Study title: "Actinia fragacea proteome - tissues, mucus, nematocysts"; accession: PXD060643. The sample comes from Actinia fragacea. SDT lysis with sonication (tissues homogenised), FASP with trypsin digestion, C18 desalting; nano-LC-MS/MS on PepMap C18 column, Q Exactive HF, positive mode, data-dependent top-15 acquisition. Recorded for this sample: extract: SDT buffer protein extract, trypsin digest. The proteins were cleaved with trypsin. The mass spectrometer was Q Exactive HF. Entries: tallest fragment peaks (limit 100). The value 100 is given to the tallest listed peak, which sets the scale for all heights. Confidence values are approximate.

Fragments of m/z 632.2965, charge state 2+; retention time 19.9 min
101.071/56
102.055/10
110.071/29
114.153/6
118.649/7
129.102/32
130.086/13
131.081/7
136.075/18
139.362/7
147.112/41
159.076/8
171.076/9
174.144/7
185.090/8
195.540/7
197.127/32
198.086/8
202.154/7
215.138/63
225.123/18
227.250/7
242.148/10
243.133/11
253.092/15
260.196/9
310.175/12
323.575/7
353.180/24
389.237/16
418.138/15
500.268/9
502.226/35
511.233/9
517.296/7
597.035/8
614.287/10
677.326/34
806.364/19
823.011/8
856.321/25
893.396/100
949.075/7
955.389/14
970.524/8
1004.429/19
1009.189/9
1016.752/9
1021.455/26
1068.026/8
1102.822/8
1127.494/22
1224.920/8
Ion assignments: 893.396 [y7] | 215.138 [a2] | 101.071 [Q immonium] | 147.112 [y1] | 502.226 [y8-18^2+] | 677.326 [y5] | 129.102 [y1-18] | 1021.455 [y8] | 353.180 [b3-18] | 1004.429 [y8-17] | 806.364 [y6] | 225.123 [b2-18] | 389.237 [y3] | 418.138 [internal EC[Carbamidomethyl]Q] | 130.086 [y1-17] | 243.133 [b2] | 242.148 [internal LQ] | 102.055 [a1] | 500.268 [y4-17] | 260.196 [y2] | 511.233 [y8^2+] | 517.296 [y4]
Peptide: ELQSEC[Carbamidomethyl]QELK - 0.99
Calculated monoisotopic mass: 1262.5813 Da | Backbone bonds with an ion: 8 of 9 | Protein: Lamin-A-like isoform X2 (LOC116306100, A0A6P8IXY5) | Residues: 169-178 | Residues whose order the peaks leave open: E1-L2